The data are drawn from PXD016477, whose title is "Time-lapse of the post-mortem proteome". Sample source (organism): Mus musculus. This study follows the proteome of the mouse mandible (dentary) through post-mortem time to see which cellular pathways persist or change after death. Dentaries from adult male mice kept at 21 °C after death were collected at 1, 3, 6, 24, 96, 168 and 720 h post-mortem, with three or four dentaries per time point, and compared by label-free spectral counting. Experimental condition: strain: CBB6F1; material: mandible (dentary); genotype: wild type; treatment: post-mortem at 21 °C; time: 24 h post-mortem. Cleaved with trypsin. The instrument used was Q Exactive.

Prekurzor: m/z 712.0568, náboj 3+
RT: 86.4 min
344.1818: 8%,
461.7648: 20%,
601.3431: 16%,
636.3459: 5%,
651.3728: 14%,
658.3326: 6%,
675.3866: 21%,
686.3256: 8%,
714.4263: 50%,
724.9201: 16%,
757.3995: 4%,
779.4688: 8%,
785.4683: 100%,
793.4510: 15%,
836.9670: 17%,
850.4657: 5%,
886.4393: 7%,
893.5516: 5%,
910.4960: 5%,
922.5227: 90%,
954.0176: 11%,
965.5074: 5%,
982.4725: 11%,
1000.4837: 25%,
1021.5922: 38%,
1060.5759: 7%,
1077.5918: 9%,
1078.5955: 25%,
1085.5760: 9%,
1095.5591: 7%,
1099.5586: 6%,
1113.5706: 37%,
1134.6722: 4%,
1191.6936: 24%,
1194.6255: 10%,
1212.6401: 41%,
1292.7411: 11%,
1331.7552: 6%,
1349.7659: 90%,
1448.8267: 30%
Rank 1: LNSFSHVGTGIVHAINNVVR [99%]
PTMs: none
Molecular formula: C94H152N30O27
Matched intensity: 87%
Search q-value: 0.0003
Taxon: Mus musculus
Neutral mass: 2133.149 Da
Specificity: one end was not made by the enzyme
Order taken from the database: L1-N2, N16-R20
Assigned peaks:
461.7648: y8++
601.3431: y5
636.3459: y18+++
658.3326: a6
675.3866: y13++
686.3256: b6
714.4263: y6
724.9201: y14++
785.4683: y7
793.4510: y15++
836.9670: y16++
910.4960: y17++
922.5227: y8
954.0176: y18++
982.4725: b10-H2O
1000.4837: b10
1021.5922: y9
1085.5760: a11
1095.5591: b11-H2O
1113.5706: b11
1134.6722: y10
1191.6936: y11
1194.6255: b12-H2O
1212.6401: b12
1292.7411: y12
1331.7552: y13-H2O
1349.7659: y13
1448.8267: y14